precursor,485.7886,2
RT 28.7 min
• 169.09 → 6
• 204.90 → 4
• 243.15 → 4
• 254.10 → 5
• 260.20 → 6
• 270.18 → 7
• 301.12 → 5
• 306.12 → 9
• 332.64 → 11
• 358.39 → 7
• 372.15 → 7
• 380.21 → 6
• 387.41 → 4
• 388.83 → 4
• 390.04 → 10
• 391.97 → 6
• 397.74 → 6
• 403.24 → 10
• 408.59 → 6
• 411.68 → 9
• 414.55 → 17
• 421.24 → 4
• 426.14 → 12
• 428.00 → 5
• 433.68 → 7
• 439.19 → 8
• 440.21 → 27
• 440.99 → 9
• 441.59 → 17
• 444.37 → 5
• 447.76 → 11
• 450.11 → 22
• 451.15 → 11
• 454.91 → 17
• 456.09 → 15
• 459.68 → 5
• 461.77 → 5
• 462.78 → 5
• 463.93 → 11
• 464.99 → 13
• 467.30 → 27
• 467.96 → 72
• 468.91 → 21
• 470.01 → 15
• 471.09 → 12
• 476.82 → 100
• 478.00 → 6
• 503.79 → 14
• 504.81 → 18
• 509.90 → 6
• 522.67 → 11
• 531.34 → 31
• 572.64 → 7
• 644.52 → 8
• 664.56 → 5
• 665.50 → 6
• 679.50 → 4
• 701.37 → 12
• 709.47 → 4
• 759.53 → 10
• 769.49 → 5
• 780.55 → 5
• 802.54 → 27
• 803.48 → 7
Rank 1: PATGLVAVSR
How sure: 0.98
Not ruled out: none found
Modifications: none
Formula: C42H75N13O13
Calculated monoisotopic mass: 969.5607 Da
Error: +2.0 ppm
Matched intensity: 29%
Stretches of unproven order: P1-A2, V6-V8, S9-R10
Annotated peaks: y5 531.34, y6 644.52, y7 701.37, y8 802.54, b2 169.09, b3 270.18, b5 440.21, b8 709.47, prec-H2O 2+ 476.82, y8 13C 803.48

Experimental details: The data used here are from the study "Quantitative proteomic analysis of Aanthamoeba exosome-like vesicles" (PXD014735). Sample species: Acanthamoeba castellanii. Experimental condition: strain: ATCC 30010; material: extracellular vesicles from culture supernatant; medium: PYG medium (proteose peptone yeast extract glucose); extract: exosome-like vesicle protein, trypsin digest, desalted. Proteolysis was carried out with trypsin. Instrument = LTQ Orbitrap; fragmentation = CID. The fragment scans are low resolution (about ±0.5 m/z).